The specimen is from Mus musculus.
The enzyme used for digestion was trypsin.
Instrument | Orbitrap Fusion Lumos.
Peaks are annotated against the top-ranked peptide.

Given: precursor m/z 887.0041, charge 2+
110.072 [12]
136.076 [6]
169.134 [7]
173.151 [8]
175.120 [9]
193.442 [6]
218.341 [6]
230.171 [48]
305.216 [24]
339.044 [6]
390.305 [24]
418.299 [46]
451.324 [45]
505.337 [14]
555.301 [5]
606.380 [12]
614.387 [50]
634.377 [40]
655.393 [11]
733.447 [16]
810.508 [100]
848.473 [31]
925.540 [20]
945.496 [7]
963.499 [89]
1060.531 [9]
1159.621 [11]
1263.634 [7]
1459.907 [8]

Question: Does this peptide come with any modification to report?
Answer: Yes. Present: a TMTpro tag on the N-terminus and a TMTpro tag on K10.

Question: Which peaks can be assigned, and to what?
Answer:
  136.076 Imm-Y
  305.216 whole tag
  390.305 a1
  418.299 b1
  451.324 y1
  505.337 b2
  606.380 a3
  614.387 y2
  634.377 b3
  733.447 b4
  810.508 y4
  848.473 b5
  925.540 y5
  945.496 b6-H2O
  963.499 b6
  1159.621 b8

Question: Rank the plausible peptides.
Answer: [+304.2071]-LSEVDDPVYK[+304.2071] [near certain, 99%]

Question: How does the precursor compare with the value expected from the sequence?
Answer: From the calculated m/z, 886.9999, an error of +4.7 ppm follows.

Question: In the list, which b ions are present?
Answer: b1, b2, b3, b4, b5, b6 and b8.

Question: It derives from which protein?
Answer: Receptor-type tyrosine-protein phosphatase N2 (Ptprn2, P80560), residues 367 to 376.